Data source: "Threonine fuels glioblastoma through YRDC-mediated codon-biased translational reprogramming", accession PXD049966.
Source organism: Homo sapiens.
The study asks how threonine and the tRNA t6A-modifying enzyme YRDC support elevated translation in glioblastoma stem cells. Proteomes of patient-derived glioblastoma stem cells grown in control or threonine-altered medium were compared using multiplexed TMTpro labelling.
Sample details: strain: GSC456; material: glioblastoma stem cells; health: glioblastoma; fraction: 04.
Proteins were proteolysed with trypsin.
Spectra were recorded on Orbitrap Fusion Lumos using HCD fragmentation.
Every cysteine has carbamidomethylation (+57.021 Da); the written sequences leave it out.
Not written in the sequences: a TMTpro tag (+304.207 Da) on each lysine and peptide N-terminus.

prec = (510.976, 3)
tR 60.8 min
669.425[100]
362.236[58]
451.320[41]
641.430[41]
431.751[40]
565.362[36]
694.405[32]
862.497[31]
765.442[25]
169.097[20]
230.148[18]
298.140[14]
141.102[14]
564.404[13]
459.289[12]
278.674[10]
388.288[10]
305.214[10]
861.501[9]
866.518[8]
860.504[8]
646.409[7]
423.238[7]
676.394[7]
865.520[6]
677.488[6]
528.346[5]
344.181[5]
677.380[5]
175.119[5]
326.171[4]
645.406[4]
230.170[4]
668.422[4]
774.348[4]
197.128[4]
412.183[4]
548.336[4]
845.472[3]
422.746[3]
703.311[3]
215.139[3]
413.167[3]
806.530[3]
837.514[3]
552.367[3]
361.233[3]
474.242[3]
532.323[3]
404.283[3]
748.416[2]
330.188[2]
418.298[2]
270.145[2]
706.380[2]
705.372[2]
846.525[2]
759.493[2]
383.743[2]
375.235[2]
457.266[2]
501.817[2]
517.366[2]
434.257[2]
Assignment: GPPLPAENK [99%]
Source protein: Centrosomal protein of 41 kDa (CEP41, Q9BYV8)
Location: 291-299
Taxon: Homo sapiens
Neutral mass: 1529.906 Da
Residues whose order the peaks leave open: P3-L4
Explained peaks:
451.320: y1
565.362: y2
694.405: y3
765.442: y4
862.497: y5
431.751: y5^2
362.236: b1
459.289: b2
669.425: b4
837.514: b6
548.336: y2-NH3
676.394: y3-H2O
677.380: y3-NH3
748.416: y4-NH3
845.472: y5-NH3
422.746: y5-H2O^2
423.238: y5-NH3^2
528.346: a3
641.430: a4
141.102: int(PA-CO)
169.097: int(PA)
298.140: int(PAE)
412.183: int(PAEN)
305.214: cleaved tag